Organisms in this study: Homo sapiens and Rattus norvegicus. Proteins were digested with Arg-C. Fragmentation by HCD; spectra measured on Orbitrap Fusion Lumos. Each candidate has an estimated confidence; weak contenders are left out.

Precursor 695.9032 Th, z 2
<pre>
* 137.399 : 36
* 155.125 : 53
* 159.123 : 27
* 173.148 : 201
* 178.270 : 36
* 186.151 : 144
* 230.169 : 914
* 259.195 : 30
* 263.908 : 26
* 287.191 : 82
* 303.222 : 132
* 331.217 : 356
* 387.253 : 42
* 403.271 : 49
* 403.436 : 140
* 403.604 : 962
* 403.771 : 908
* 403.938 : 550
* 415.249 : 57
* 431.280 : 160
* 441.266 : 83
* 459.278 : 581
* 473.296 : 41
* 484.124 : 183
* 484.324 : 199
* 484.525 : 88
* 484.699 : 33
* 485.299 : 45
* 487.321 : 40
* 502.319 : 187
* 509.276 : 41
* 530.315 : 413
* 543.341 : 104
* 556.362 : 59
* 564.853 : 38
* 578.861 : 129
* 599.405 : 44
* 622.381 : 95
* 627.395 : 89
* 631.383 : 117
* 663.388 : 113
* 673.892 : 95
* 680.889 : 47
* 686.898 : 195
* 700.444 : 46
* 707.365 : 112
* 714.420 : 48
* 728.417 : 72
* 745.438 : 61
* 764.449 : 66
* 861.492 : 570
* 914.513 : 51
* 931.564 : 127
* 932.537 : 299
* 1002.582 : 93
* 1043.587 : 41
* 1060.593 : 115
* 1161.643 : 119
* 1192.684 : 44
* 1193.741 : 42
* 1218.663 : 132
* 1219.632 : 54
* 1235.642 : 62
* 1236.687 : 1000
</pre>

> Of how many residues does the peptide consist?
Peptide length = 9 residues.

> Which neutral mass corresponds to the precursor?
The m/z less the proton mass (1.00728), all multiplied by 2, is 1389.792 Da.

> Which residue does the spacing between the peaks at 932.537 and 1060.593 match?
Gap: 128.056 | Match: glutamine (Q) | Residue mass: 128.059

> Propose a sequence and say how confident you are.
[+229.1629]-TQAPTK[+229.1629]ASE (confidence 0.99)

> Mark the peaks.
whole tag at 230.169, a1+ at 303.222, b1+ at 331.217, a2+ at 431.280, b2-H2O+ at 441.266, b2+ at 459.278, a3+ at 502.319, b3+ at 530.315, b6++ at 543.341, b7++ at 578.861, b8++ at 622.381, y4+ at 663.388, parent-H2O++ at 686.898, b5+ at 728.417, y5+ at 764.449, y6+ at 861.492, y7-H2O+ at 914.513, y7+ at 932.537, y8+ at 1060.593

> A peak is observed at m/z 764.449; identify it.
mz=764.449; ion=y5+; description=the last 5 residues (TKASE), charge 1+

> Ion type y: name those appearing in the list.
y4, y5, y6, y7 and y8.